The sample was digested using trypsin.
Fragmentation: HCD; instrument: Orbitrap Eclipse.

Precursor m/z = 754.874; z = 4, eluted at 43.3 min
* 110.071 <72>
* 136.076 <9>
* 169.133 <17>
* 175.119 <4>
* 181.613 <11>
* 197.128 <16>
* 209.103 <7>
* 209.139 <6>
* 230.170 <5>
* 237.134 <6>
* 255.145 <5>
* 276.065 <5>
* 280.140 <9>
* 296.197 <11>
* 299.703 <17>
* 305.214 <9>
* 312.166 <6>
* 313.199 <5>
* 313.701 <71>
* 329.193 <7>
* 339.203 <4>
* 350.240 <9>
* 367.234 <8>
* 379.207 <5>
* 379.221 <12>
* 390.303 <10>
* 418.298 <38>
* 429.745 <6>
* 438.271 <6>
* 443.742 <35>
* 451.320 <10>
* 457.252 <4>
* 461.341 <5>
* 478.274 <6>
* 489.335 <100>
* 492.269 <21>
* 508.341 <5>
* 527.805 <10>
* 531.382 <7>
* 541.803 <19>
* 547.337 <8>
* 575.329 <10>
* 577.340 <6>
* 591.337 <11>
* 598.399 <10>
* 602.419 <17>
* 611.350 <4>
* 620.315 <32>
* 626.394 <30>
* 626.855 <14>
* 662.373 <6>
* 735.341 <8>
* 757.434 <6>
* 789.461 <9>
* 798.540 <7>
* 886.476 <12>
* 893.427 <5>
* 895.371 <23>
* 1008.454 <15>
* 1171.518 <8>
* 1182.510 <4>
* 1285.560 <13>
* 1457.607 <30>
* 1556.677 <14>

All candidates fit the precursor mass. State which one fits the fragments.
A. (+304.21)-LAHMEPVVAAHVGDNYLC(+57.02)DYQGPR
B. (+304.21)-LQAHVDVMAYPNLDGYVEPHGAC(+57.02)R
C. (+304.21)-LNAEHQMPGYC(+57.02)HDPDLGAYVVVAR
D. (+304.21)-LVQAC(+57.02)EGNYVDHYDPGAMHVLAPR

A, peptide (+304.21)-LAHMEPVVAAHVGDNYLC(+57.02)DYQGPR.

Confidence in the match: 0.99
Peak annotations:
110.071  Imm-H
136.076  Imm-Y
169.133  PV-CO internal
175.119  y1
197.128  PV internal
209.103  AH internal
209.139  HV-CO internal
237.134  HV internal
255.145  y2-NH3
276.065  C(+57.02)D internal
280.140  AAH internal
296.197  PVV internal
305.214  cleaved tag
312.166  y3-NH3
313.701  b3++
329.193  y3
367.234  PVVA internal
379.207  VAAH internal
379.221  b4++
390.303  a1
418.298  b1
438.271  PVVAA internal
443.742  b5++
457.252  y4
461.341  a2
489.335  b2
492.269  b6++
541.803  b7++
575.329  PVVAAH internal
591.337  b8++
598.399  a3
620.315  y5
626.394  b3
626.855  b9++
662.373  b10++
735.341  y6
757.434  b4
886.476  b5
895.371  y7
1008.454  y8
1171.518  y9
1285.560  y10
1457.607  y12
1556.677  y13